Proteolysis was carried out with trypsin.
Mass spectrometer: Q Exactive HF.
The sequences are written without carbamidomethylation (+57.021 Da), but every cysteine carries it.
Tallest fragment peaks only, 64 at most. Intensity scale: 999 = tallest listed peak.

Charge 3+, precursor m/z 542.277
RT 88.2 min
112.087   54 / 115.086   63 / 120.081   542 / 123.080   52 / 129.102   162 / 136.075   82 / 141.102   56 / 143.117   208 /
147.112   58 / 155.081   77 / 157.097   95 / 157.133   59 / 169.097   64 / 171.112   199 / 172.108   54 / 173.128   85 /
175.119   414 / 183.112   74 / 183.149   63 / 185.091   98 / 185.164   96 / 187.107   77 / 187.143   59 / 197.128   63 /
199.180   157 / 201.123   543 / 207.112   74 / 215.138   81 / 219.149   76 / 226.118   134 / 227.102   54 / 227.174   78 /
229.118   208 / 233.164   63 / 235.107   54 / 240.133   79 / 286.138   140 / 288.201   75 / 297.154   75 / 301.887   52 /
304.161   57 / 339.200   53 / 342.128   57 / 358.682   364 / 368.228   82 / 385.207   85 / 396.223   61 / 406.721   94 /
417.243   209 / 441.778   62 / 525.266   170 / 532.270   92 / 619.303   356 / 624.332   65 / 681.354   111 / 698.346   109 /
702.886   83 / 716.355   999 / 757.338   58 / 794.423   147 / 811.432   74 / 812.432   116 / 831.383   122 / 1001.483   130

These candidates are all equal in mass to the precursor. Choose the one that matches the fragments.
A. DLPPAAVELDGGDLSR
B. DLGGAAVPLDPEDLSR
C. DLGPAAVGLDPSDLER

Final answer: C, DLGPAAVGLDPSDLER. Ion types: b and y; matched: 2 for A, 8 for B and 14 for C.

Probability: 99%
Assigned peaks: 112.087 (immonium R-NH3); 129.102 (internal-VG-CO); 141.102 (internal-PA-CO); 143.117 (internal-LG-CO); 155.081 (internal-GP); 157.097 (internal-VG); 169.097 (internal-PA); 171.112 (internal-LG); 175.119 (y1); 185.091 (internal-PS); 201.123 (a2); 226.118 (internal-GPA); 229.118 (b2); 240.133 (internal-PAA); 286.138 (b3); 297.154 (internal-GPAA); 304.161 (y2); 339.200 (internal-LGPA); 358.682 (y6 2+); 385.207 (internal-VGLD); 396.223 (internal-PAAVG); 417.243 (y3); 525.266 (b6); 532.270 (y4); 619.303 (y5); 624.332 (b7); 681.354 (b8); 698.346 (y6-H2O); 716.355 (y6); 831.383 (y7); 1001.483 (y9)